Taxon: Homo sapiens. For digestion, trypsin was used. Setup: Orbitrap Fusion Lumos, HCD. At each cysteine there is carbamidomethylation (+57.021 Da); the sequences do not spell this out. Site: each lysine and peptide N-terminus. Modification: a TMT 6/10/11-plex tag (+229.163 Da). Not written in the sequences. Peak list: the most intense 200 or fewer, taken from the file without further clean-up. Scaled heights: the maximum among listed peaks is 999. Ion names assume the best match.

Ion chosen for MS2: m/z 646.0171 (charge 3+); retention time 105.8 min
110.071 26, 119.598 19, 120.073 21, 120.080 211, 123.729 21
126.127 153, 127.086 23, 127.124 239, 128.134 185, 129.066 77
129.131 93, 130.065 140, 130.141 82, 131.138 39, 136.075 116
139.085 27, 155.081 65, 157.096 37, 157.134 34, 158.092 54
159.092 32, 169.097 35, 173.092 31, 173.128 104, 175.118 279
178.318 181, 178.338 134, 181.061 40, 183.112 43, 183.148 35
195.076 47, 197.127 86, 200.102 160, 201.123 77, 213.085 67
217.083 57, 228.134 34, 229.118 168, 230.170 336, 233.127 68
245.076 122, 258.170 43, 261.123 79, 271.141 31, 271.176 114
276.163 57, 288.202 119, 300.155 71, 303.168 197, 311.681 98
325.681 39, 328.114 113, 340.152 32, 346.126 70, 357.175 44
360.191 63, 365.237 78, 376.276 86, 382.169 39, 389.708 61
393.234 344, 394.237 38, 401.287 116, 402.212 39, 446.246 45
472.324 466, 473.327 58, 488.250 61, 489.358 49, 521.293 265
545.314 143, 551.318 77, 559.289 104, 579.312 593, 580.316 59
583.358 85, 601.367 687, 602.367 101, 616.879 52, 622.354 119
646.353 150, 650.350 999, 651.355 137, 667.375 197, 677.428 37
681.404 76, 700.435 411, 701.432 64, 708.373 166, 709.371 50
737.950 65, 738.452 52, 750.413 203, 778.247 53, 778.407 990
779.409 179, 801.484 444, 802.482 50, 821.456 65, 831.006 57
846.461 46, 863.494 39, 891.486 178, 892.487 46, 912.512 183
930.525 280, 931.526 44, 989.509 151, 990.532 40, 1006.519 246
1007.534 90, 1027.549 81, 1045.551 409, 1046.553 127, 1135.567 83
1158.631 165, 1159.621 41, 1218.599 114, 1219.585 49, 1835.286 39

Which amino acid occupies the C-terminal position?
Arginine, i.e. R.

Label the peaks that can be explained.
175.12 = y1, 288.20 = y2, 401.29 = y3, 472.32 = y4, 601.37 = y5, 700.44 = y6, 801.48 = y7, 930.53 = y8, 1045.55 = y9, 1158.63 = y10, 393.23 = b1, 579.31 = b2, 650.35 = b3, 778.41 = b4, 891.49 = b5, 1006.52 = b6, 1135.57 = b7, 158.09 = y1-NH3, 271.18 = y2-NH3, 583.36 = y5-H2O, 912.51 = y8-H2O, 1027.55 = y9-H2O, 1218.60 = b8-H2O, 1219.59 = b8-NH3, 365.24 = a1, 551.32 = a2, 622.35 = a3, 750.41 = a4, 863.49 = a5, 173.13 = int. TV-CO, 183.11 = int. TV-H2O, 200.10 = int. AQ, 201.12 = int. TV, 217.08 = int. DE-CO, 229.12 = int. LD, 245.08 = int. DE, 300.16 = int. VEA, 328.11 = int. DET-H2O, 346.13 = int. DET, 357.18 = int. QLD, 136.08 = immonium Y, 159.09 = immonium W, 230.17 = whole tag, 126.13 = reporter ion, 127.12 = reporter ion, 128.13 = reporter ion, 129.13 = reporter ion, 130.14 = reporter ion, 131.14 = reporter ion, 394.24 = b1 isotope, 473.33 = y4 isotope, 580.32 = b2 isotope, 602.37 = y5 isotope, 651.36 = b3 isotope, 701.43 = y6 isotope, 779.41 = b4 isotope, 802.48 = y7 isotope, 892.49 = b5 isotope, 931.53 = y8 isotope, 1046.55 = y9 isotope

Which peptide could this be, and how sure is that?
YWAQLDETVEALLR - 99%

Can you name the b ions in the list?
b1, b2, b3, b4, b5, b6 and b7.

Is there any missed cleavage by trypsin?
The peptide contains none.